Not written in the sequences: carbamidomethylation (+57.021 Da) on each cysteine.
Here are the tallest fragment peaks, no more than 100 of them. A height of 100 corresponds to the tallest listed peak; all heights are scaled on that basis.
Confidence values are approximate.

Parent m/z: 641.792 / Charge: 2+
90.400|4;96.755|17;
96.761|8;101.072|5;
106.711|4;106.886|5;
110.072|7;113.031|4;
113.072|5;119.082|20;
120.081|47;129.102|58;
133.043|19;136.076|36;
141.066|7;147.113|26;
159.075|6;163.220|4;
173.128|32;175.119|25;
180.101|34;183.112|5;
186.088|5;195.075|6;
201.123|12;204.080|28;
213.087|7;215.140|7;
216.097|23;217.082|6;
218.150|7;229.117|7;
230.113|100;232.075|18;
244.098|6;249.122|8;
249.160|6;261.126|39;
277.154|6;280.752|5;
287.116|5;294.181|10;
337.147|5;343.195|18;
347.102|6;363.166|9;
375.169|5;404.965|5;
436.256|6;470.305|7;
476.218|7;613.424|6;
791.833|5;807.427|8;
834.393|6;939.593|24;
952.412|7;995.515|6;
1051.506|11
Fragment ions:
ion	m/z
y1+ +K	147.113
y2+ +A	218.150
y4+ +FA	436.256
y10+	1051.506
b2+ +CA	232.075
b3+ +D	347.102
y1-H2O+	129.102
y2-NH3+	201.123
a1+	133.043
a2+	204.080
immonium F	120.081
Likeliest peptide: CADESGNIFAAK
Reliability: confident, 99%
Other contenders: none
Intensity explained: 29% | Bonds covered: 5 of 11 | Order taken from the database: C1-A2, E4-I8, F9-A10

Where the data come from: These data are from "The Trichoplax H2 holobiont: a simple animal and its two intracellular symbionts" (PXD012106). In terms of species, the sample is from Trichoplax sp. H2. Sample conditions: material: whole animals. Digest: trypsin. How were the spectra acquired? On Q Exactive, using HCD.